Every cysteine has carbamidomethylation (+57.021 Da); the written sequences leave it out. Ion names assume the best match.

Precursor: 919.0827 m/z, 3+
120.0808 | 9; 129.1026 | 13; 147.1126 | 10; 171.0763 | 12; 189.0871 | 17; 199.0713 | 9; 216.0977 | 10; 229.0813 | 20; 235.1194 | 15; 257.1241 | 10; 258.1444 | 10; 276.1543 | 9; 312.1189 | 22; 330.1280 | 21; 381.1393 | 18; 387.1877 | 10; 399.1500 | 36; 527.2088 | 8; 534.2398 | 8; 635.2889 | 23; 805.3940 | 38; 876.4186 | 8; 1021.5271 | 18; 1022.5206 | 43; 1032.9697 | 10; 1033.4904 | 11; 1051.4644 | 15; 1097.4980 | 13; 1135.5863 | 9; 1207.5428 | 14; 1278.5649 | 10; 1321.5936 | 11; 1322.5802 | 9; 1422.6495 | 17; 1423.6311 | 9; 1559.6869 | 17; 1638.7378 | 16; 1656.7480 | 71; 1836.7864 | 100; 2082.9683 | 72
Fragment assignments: y1 at 147.1126, y2 at 276.1543, y4 at 534.2398, y5 at 635.2889, y7 at 805.3940, y9 at 1051.4644, y11 at 1207.5428, y12 at 1321.5936, y13 at 1422.6495, y14 at 1559.6869, y15 at 1656.7480, y19 at 2082.9683, b2 at 229.0813, b3 at 330.1280, y1-H2O at 129.1026, y2-H2O at 258.1444, y3-H2O at 387.1877, y15-H2O at 1638.7378, y19-H2O++ at 1032.9697, y20-NH3++ at 1097.4980, b3-H2O at 312.1189, b4-H2O at 399.1500, b5-H2O at 527.2088, int TS-H2O at 171.0763, int TS at 189.0871, int SQ at 216.0977, int PH at 235.1194, int QQ at 257.1241
Potential peptides:
1) [+42.0106]-ADTSQQPLSEPHTNGVMDGLTEEEK, very high, 99%
Modifications: acetylation on the N-terminus
Chemical formula: C113H179N31O47S
Theoretical neutral mass: 2754.2290 Da
Error: -1.0 ppm
From protein: Uncharacterized protein LOC409713 isoform X1 (LOC409713, A0A7M7M1B6)
Observed mass: 2754.226 Da
Order not shown by the fragments: A1-D2, S4-Q6, P7-E10, G15-V16, M17-D18, G19-L20

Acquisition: Species: Apis mellifera. Digestion was done with trypsin. Acquisition was done on Q Exactive.